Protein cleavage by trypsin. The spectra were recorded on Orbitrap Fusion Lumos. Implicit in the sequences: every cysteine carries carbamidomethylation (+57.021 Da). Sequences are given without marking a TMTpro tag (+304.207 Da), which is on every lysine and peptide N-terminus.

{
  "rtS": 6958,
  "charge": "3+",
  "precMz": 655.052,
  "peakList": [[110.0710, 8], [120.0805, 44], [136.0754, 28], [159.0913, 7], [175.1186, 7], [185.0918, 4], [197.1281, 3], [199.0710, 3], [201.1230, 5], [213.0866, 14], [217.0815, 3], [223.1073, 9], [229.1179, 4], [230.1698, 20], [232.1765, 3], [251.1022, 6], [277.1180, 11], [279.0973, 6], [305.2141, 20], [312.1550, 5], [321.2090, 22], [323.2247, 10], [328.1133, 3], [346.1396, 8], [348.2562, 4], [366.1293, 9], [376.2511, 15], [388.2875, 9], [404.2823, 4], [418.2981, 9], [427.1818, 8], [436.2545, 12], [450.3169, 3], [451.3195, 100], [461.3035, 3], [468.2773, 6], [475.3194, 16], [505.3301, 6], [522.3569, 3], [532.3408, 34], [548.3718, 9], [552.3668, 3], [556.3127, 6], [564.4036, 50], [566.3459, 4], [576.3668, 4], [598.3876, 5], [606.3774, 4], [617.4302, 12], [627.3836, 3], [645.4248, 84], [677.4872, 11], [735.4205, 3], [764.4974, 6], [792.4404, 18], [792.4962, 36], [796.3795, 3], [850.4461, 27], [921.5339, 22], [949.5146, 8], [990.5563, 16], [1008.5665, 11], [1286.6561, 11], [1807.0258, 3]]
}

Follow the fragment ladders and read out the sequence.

The 3+ precursor ion, m/z 655.052, has neutral mass 1962.134 Da.

y ladder, starting at 19.018 for water plus a proton, read from the C-terminus:
y1 451.3195: +432.3017 = K(+304.21)
y2 564.4036: +113.0841 = L/I
y3 677.4872: +113.0836 = L/I
The gap from the last y ion to the whole peptide (MH+) is 1285.65, which corresponds to an unassigned stretch

Starting from a proton (1.007), the b series reads from the N-terminus:
b1 376.2511: +375.2438 = A with the terminal +304.21
b2 475.3194: +99.0683 = V
b3 532.3408: +57.0214 = G
b4 645.4248: +113.0840 = L/I
b5 792.4962: +147.0714 = F
b6 921.5339: +129.0377 = E
b7 1008.5665: +87.0326 = S
b9 1286.6561: +278.0896 = a gap (could be D + Y, or F + M, or M + M(+15.99), in either order)
Last b ion to MH+ minus water: 658.47 = an unassigned stretch

From these steps alone: AVGLFES[278.0896]LLK. Any L could be I.

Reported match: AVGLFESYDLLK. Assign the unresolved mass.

The gap of 278.0896 is YD, calculated 278.090.
Total: 1962.132 Da calculated, 1962.134 Da from the precursor.

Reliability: 99%
Fragment matches: imm(F) = 120.0805; imm(Y) = 136.0754; ES-H2O internal = 199.0710; DL-CO internal = 201.1230; ES internal = 217.0815; SY-CO internal = 223.1073; DL internal = 229.1179; SY internal = 251.1022; FE internal = 277.1180; YD internal = 279.0973; tag ion = 305.2141; a1+ = 348.2562; SYD internal = 366.1293; b1+ = 376.2511; y1+ = 451.3195; b2+ = 475.3194; b3+ = 532.3408; y2+ = 564.4036; a4+ = 617.4302; b4+ = 645.4248; y3+ = 677.4872; a5+ = 764.4974; b5+ = 792.4962; b6+ = 921.5339; b7-H2O+ = 990.5563; b7+ = 1008.5665; b9+ = 1286.6561